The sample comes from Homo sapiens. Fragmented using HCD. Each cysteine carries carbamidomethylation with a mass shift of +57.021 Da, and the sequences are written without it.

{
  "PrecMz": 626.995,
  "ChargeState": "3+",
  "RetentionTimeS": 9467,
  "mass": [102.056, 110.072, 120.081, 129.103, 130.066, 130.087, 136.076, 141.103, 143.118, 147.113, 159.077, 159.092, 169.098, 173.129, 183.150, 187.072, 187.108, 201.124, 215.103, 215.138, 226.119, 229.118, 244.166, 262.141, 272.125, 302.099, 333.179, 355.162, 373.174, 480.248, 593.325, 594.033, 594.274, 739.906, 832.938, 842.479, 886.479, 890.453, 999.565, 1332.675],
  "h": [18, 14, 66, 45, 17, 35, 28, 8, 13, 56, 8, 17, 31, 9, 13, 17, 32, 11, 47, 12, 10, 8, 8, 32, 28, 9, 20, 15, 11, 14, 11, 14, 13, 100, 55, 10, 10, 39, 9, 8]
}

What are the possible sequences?
VDGEPLGRVSFELFADK - confident, 99%

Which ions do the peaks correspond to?
739.906 [y13 2+] | 120.081 [F immonium] | 147.113 [y1] | 832.938 [y15 2+] | 215.103 [b2] | 129.103 [y1-H2O] | 890.453 [y16 2+] | 130.087 [y1-NH3] | 262.141 [y2] | 187.108 [a2] | 272.125 [b3] | 333.179 [y3] | 102.056 [E immonium] | 187.072 [int GE] | 480.248 [y4] | 302.099 [int DGE] | 159.077 [int GE-CO]

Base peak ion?
Identity of m/z 739.906: y13 2+ - the last 13 residues (PLGRVSFELFADK), charge 2+.

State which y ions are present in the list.
y1, y2, y3, y4, y13, y15 and y16.

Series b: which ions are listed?
b2 and b3.